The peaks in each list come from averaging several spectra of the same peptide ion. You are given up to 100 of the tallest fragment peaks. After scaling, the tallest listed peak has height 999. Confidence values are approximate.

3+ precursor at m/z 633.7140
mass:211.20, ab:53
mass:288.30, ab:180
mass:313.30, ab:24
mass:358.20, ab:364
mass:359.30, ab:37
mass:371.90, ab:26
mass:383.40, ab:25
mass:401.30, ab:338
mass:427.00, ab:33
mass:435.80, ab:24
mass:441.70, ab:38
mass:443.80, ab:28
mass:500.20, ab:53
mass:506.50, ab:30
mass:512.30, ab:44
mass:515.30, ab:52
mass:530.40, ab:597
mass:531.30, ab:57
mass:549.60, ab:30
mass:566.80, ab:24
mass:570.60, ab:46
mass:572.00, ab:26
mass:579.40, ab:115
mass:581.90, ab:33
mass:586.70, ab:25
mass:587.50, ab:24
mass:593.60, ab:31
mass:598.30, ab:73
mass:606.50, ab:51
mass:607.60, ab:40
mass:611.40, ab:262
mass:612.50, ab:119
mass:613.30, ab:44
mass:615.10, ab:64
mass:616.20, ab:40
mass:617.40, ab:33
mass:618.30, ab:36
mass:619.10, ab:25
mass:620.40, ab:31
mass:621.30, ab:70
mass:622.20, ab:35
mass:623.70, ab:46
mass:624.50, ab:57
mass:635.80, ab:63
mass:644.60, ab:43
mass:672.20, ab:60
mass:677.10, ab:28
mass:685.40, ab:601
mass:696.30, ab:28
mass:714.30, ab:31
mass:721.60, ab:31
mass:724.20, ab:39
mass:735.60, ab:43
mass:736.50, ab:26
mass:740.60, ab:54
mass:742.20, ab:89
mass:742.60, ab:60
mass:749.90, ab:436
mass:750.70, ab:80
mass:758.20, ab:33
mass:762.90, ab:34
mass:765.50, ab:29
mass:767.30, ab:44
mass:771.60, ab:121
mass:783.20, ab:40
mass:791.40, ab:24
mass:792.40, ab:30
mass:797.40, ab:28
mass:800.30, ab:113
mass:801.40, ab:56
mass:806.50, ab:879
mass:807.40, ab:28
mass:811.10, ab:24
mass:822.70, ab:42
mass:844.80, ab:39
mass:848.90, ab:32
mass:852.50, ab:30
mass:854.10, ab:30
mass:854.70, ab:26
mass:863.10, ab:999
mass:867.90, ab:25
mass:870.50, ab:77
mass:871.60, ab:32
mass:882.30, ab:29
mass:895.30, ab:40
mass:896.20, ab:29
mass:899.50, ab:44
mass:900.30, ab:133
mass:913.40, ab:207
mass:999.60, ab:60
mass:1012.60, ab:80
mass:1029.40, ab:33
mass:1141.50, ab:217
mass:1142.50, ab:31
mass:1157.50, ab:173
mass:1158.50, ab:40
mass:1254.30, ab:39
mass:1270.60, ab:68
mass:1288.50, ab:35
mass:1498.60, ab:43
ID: VAIVGISGSGKSTLVELLR, 0.90
PTMs: none
Species: Schizosaccharomyces pombe
Residues whose order the peaks leave open: A2-T13
Peak annotations:
- y2+, 288.30
- y3+, 401.30
- y4-H2O+, 512.30
- y4+, 530.40
- y4+ iso1, 531.30
- b13++, 579.40
- y5-H2O+, 611.40
- y5-H2O+ iso1, 612.50
- b15++, 685.40
- y6+, 742.20
- b16++, 749.90
- y16-NH3++, 800.30
- b17++, 806.50
- b18++, 863.10
- y18++, 900.30
- y8-NH3+, 913.40
- b13+, 1157.50
- b13+ iso1, 1158.50
- b14+, 1270.60

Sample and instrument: Organism(s): Schizosaccharomyces pombe. Spectra were acquired by CID fragmentation. Fragments were measured at unit resolution, so match them within 0.5 m/z.